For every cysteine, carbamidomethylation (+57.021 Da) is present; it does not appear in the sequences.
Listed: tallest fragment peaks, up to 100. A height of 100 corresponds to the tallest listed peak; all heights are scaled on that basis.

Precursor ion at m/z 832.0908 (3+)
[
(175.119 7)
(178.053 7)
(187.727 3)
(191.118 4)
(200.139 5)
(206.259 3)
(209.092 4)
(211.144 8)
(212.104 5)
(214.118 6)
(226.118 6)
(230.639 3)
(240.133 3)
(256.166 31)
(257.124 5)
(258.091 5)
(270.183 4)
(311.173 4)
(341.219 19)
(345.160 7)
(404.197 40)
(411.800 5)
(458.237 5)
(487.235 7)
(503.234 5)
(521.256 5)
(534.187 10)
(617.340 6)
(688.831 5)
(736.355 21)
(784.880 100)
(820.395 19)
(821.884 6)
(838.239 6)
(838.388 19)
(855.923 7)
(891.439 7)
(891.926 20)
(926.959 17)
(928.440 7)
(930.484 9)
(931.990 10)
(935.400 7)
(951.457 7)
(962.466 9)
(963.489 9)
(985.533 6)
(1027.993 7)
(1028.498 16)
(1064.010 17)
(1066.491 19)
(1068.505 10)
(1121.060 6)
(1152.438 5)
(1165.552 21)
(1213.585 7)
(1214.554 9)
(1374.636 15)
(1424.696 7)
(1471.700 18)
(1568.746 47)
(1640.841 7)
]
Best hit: VGVLAMAAAAAPPPVKDCEIEPCK
Est. probability: 0.99
Also possible: n/a
Mods: only the fixed ones; Theoretical neutral mass: 2493.2430 Da; Backbone bonds with an ion: 12 of 23; From protein: ATPase family AAA domain-containing protein 5 (ATAD5, Q96QE3); Position in protein: 2-25; Protein's organism: Homo sapiens; Neutral mass: 2493.251 Da; Residues the ladder does not order: V1-V3, L4-A5, P14-D17, C18-E21, P22-K24
Marked peaks: 214.118 internal AAA, 240.133 internal AAP, 256.166 b3, 258.091 internal PC, 270.183 internal GVL, 311.173 internal AAAP, 341.219 internal GVLA, 345.160 internal AMAA, 404.197 y3, 503.234 internal VKDC, 736.355 y12 2+, 784.880 y13 2+, 820.395 y14 2+, 855.923 y15 2+, 891.439 y16 2+, 926.959 y17 2+, 935.400 y7, 962.466 y18 2+, 1027.993 y19 2+, 1028.498 y19 2+ iso1, 1165.552 b23-H2O 2+, 1374.636 y11, 1471.700 y12, 1568.746 y13

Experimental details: Organism: Homo sapiens. The digesting enzyme was trypsin. The data were collected using HCD fragmentation.